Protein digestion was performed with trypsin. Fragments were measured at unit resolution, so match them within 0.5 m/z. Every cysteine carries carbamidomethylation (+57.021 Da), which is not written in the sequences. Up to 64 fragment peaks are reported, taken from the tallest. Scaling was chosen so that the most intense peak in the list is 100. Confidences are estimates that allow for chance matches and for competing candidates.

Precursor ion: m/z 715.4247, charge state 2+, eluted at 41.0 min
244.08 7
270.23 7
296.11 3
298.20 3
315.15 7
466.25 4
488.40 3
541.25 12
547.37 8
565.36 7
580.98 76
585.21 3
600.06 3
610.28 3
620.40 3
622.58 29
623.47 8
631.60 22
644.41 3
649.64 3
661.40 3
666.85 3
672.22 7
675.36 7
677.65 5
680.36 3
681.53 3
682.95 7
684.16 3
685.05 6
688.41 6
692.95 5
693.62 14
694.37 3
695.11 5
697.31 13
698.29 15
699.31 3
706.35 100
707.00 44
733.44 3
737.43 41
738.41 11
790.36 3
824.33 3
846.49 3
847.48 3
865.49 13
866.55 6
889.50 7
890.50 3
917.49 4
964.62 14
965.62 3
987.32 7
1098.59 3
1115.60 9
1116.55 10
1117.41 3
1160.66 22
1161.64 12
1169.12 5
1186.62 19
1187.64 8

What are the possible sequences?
{"PATPVVKPVPEAPK": 0.99}

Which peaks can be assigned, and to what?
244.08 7 y2
270.23 7 b3
296.11 3 ?
298.20 3 y3-NH3
315.15 7 y3
466.25 4 b5
488.40 3 ?
541.25 12 y5
547.37 8 b6-H2O
565.36 7 b6
580.98 76 y11^2
585.21 3 ?
600.06 3 ?
610.28 3 ?
620.40 3 ?
622.58 29 y12-H2O^2
623.47 8 ?
631.60 22 y12^2
644.41 3 ?
649.64 3 ?
661.40 3 ?
666.85 3 y13^2
672.22 7 ?
675.36 7 b7-H2O
677.65 5 ?
680.36 3 ?
681.53 3 ?
682.95 7 ?
684.16 3 ?
685.05 6 ?
688.41 6 ?
692.95 5 ?
693.62 14 ?
694.37 3 ?
695.11 5 ?
697.31 13 ?
698.29 15 ?
699.31 3 ?
706.35 100 parent-H2O^2
707.00 44 ?
733.44 3 ?
737.43 41 y7
738.41 11 y7 13C
790.36 3 b8
824.33 3 ?
846.49 3 ?
847.48 3 y8-H2O
865.49 13 y8
866.55 6 y8 13C
889.50 7 b9
890.50 3 b9 13C
917.49 4 ?
964.62 14 y9
965.62 3 y9 13C
987.32 7 ?
1098.59 3 b11-NH3
1115.60 9 b11
1116.55 10 ?
1117.41 3 ?
1160.66 22 y11
1161.64 12 y11 13C
1169.12 5 ?
1186.62 19 b12
1187.64 8 b12 13C

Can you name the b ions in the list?
b3, b5, b6, b8, b9, b11 and b12.

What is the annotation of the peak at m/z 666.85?
m/z 666.85 is identified as y13^2, representing the last 13 residues (ATPVVKPVPEAPK), charge 2+.

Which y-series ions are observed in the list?
y2, y3, y5, y7, y8, y9, y11, y12 and y13.